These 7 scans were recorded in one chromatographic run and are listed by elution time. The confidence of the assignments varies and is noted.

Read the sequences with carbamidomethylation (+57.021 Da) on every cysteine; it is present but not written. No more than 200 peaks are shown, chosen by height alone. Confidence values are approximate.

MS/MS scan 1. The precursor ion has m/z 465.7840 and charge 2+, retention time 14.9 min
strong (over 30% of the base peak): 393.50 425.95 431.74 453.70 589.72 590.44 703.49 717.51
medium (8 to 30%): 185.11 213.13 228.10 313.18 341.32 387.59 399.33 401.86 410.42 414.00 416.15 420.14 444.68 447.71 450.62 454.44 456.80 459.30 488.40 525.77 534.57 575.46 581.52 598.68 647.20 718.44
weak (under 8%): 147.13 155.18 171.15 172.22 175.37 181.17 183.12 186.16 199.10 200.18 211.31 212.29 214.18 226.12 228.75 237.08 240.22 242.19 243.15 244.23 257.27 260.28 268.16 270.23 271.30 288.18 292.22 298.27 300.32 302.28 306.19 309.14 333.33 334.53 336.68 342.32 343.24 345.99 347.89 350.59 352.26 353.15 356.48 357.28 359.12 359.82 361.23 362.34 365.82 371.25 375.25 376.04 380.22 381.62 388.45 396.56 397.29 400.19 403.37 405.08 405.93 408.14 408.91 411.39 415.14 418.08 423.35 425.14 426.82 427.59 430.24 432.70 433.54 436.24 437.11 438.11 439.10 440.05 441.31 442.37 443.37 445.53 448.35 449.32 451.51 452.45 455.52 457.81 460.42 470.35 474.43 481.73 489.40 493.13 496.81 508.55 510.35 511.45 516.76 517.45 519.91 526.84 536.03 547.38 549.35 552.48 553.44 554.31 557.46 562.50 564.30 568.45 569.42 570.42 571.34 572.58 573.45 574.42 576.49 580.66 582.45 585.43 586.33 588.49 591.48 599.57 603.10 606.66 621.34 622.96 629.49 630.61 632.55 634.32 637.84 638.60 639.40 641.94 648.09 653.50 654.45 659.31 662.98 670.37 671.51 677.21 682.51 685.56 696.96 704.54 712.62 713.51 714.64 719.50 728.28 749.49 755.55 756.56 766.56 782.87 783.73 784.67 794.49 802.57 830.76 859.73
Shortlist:
- AGVIQTTLK (0.90)
Matched intensity: 18% | Cleavages seen: 6 of 8
Ions assigned: y1 = 147.13, b3 = 228.10, y2 = 260.28, b4 = 341.32, y3 = 361.23, y3 iso1 = 362.34, y7++ = 401.86, precursor-H2O++ = 456.80, b6 = 570.42, b6 iso1 = 571.34, y5 = 590.44, y5 iso1 = 591.48, b7-NH3 = 654.45, b7 = 671.51, y6 = 703.49, y6 iso1 = 704.54, b8-H2O = 766.56, y7 = 802.57

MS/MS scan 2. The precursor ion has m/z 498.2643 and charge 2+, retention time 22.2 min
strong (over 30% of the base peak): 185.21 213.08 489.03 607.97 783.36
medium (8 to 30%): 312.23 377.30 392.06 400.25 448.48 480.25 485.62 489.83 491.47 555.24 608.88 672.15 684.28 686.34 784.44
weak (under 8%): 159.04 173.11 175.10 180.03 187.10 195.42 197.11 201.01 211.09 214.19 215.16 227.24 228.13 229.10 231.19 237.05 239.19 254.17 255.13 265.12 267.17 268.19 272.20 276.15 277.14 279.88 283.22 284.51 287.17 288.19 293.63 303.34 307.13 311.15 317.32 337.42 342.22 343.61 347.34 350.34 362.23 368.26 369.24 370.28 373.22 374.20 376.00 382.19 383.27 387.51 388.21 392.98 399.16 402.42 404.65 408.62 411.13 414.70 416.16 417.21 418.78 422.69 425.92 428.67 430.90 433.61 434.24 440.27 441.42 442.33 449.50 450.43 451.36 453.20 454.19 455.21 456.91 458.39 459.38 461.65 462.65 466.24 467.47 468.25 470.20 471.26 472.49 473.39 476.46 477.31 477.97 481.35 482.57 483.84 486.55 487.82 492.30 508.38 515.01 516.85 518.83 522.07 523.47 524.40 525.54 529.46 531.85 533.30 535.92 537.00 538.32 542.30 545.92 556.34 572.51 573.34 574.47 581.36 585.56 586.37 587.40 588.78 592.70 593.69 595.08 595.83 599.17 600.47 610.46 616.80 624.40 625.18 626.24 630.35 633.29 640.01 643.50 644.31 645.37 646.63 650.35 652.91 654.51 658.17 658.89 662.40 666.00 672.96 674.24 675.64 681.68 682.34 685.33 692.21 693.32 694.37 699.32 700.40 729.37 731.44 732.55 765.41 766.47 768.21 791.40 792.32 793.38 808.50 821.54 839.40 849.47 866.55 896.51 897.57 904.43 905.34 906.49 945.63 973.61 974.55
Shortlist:
- VLVETFCK (0.98)
Matched intensity: 34% | Cleavages seen: 6 of 7
Ions assigned: a2 = 185.21, b2 = 213.08, b3 = 312.23, y6++ = 392.06, y3 = 454.19, precursor-H2O++ = 489.03, b5 = 542.30, y4 = 555.24, y4 iso1 = 556.34, y5 = 684.28, y5 iso1 = 685.33, y6 = 783.36, y6 iso1 = 784.44, b7 = 849.47, y7 = 896.51, y7 iso1 = 897.57

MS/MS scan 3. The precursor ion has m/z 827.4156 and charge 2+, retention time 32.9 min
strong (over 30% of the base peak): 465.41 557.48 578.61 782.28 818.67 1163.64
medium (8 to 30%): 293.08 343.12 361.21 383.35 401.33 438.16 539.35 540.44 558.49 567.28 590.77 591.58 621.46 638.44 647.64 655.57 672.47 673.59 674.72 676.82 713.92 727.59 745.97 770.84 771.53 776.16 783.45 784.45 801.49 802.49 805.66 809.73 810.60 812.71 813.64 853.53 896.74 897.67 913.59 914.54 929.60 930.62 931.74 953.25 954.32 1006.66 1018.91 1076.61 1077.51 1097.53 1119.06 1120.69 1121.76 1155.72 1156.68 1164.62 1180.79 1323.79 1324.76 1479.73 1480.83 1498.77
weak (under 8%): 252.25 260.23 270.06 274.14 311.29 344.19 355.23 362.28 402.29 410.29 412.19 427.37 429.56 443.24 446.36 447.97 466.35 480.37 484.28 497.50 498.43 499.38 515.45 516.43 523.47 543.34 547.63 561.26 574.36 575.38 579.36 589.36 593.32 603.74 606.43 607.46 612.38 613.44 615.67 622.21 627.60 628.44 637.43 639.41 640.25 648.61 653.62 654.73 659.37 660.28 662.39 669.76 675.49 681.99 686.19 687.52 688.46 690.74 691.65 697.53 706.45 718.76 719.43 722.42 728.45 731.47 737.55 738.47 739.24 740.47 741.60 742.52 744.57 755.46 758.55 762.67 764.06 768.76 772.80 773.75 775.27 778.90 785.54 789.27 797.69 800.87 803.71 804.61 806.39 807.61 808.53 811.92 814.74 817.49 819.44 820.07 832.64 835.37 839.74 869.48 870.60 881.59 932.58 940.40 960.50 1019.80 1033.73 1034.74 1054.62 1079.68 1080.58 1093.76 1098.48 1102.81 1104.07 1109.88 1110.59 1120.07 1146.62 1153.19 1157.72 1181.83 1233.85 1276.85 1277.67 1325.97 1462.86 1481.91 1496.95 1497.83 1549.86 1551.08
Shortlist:
- ISCISYEEDIIRR (0.99)
Matched intensity: 31% | Cleavages seen: 8 of 12
Ions assigned: b3-H2O = 343.12, b3 = 361.21, y6++ = 401.33, a4 = 446.36, y4-NH3 = 540.44, b5-H2O = 543.34, y4 = 557.48, y4 iso1 = 558.49, b5 = 561.26, y10++ = 647.64, y5 = 672.47, y5 iso1 = 673.59, b6-H2O = 706.45, y11++ = 727.59, y6 = 801.49, y6 iso1 = 802.49, precursor-H2O++ = 818.67, b7-H2O = 835.37, b7 = 853.53, y8-NH3 = 1076.61, y8-NH3 iso1 = 1077.51, b9 = 1097.53, b9 iso1 = 1098.48, y9-NH3 = 1163.64, y9-NH3 iso1 = 1164.62, b11 = 1323.79, b11 iso1 = 1324.76, b12 = 1479.73, b12 iso1 = 1480.83

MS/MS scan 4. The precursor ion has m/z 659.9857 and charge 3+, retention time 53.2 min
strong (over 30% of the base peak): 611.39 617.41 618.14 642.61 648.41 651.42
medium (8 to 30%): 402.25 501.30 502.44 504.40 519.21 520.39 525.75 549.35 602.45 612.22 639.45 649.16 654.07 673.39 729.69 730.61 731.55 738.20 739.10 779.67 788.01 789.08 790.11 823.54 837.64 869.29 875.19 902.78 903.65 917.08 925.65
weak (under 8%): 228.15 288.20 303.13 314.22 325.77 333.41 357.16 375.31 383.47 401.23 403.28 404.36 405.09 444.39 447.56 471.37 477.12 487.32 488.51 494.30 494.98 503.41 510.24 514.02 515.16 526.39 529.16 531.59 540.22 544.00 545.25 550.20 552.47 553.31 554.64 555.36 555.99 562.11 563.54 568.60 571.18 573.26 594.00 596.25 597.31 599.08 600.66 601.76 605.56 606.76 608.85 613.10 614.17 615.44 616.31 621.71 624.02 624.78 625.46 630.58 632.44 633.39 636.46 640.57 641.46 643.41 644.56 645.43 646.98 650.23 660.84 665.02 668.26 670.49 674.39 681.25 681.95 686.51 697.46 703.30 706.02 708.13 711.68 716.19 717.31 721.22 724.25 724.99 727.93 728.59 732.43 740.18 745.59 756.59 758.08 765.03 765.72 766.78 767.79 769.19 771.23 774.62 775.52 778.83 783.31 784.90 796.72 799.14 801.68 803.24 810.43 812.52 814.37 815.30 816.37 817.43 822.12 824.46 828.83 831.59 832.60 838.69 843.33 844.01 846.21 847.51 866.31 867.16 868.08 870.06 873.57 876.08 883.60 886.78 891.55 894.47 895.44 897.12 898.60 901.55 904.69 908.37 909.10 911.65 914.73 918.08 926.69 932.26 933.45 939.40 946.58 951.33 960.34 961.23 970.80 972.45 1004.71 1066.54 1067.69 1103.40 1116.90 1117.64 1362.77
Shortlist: unassigned

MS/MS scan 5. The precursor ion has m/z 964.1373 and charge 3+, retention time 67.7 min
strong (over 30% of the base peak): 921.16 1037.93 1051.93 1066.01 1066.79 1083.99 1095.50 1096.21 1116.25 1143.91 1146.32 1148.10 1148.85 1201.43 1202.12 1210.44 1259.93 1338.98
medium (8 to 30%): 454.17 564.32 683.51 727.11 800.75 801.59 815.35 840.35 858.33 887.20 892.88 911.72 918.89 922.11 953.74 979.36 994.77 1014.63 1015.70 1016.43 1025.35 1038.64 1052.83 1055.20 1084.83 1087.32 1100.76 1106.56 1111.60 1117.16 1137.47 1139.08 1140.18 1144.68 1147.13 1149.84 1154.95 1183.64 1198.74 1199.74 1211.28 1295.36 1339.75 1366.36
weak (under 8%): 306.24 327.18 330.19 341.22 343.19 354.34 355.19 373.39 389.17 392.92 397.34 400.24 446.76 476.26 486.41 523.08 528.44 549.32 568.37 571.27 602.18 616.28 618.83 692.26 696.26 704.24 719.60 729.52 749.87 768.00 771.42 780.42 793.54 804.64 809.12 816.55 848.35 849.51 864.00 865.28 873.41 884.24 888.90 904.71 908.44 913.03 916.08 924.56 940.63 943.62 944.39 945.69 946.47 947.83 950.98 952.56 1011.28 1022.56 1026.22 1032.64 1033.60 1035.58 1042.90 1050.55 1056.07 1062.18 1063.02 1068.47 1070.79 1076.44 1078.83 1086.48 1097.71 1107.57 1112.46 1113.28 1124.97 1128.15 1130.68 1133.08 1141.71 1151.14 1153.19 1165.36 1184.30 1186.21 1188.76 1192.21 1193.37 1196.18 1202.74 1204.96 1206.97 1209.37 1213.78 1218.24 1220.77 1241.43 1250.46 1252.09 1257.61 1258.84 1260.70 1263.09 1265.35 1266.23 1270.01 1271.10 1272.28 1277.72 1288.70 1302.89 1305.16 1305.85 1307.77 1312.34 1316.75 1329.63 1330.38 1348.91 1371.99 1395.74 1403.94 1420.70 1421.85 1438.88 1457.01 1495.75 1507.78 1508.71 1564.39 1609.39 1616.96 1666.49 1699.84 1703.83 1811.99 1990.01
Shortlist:
- TISAVQTDSFPQYSPDLHFYAFDIK (0.98)
Matched intensity: 22% | Cleavages seen: 9 of 24
Ions assigned: b5-H2O = 454.17, y11++ or b7-H2O = 683.51, y12++ = 727.11, y21+++ = 840.35, y23+++ = 892.88, y15++ = 921.16, y16++ or b18++ = 994.77, y17++ = 1037.93, b10 = 1050.55, y18++ = 1095.50, y19++ = 1146.32, y20++ = 1210.44, y21++ = 1259.93, y22++ = 1295.36, y23++ = 1338.98

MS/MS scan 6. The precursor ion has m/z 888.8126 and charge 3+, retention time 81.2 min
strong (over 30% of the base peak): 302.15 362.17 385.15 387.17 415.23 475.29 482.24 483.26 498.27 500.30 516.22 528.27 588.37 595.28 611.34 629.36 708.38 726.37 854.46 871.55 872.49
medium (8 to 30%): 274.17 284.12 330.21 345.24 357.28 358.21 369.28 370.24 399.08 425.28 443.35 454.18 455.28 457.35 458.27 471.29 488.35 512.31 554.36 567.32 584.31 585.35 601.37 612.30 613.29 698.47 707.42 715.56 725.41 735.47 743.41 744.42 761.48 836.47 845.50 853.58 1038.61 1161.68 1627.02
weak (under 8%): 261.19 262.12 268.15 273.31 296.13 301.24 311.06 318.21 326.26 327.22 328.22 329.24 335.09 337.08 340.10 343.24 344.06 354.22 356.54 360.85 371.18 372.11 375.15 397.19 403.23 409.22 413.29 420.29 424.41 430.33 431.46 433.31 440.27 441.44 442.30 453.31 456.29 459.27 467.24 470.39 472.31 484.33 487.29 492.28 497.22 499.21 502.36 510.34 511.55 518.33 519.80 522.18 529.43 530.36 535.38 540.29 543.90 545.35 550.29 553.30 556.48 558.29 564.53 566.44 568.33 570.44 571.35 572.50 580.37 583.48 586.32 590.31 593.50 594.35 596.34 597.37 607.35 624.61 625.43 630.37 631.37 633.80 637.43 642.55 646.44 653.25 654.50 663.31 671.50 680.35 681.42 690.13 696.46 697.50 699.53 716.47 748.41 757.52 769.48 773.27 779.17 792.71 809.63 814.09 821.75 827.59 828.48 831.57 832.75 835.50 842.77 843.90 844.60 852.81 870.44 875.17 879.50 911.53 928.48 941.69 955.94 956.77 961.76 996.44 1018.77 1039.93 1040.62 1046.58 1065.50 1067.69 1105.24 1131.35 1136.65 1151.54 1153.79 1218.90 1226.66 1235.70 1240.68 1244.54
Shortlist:
- QQQPVVYIQLSNDIPPAMWLPVK (0.60)
Ions assigned: y3 = 343.24, a3 = 357.28, b3 = 385.15, y6++ = 387.17, a4 = 454.18, y8++ = 471.29, b4 = 482.24, b6 = 680.35, y13-H2O++ = 725.41, y7 = 844.60, b15-H2O++ = 853.58, y9 = 1038.61, b20++ = 1161.68, b14 = 1627.02

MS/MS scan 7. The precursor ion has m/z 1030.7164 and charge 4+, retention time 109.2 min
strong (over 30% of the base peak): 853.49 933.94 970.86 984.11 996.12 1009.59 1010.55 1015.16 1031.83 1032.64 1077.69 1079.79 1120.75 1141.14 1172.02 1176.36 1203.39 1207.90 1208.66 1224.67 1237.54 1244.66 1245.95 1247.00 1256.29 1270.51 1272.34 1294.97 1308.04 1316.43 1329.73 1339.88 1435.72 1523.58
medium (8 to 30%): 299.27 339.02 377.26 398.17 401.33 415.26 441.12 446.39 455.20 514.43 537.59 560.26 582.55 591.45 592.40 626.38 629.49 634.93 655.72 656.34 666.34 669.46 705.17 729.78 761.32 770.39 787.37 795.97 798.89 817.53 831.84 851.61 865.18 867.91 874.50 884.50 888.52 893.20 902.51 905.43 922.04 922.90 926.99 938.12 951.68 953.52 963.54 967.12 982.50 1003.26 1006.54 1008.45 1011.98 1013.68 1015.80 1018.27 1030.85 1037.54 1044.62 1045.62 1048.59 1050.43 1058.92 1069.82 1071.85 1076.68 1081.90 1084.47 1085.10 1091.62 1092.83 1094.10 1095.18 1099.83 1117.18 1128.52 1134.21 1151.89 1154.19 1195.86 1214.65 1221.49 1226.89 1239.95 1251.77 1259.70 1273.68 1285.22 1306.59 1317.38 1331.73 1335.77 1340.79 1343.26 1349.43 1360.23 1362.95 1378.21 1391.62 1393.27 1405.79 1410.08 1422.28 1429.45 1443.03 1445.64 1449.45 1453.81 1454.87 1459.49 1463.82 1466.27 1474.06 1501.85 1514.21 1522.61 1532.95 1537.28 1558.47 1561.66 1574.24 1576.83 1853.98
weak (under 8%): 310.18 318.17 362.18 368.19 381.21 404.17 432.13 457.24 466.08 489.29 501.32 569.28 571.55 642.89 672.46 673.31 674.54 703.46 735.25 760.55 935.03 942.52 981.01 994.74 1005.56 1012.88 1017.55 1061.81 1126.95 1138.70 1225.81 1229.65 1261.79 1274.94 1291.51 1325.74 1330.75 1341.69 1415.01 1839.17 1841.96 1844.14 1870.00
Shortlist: unknown

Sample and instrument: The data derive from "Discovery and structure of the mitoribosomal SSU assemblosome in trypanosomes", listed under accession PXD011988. organism=Trypanosoma brucei brucei TREU927. Conditions of this sample: strain: TREU927; material: affinity-purified mitoribosomal small subunit assembly intermediate. Protein cleavage by trypsin. MS used: LTQ Orbitrap Elite. Fragment m/z values are accurate only to about 0.5.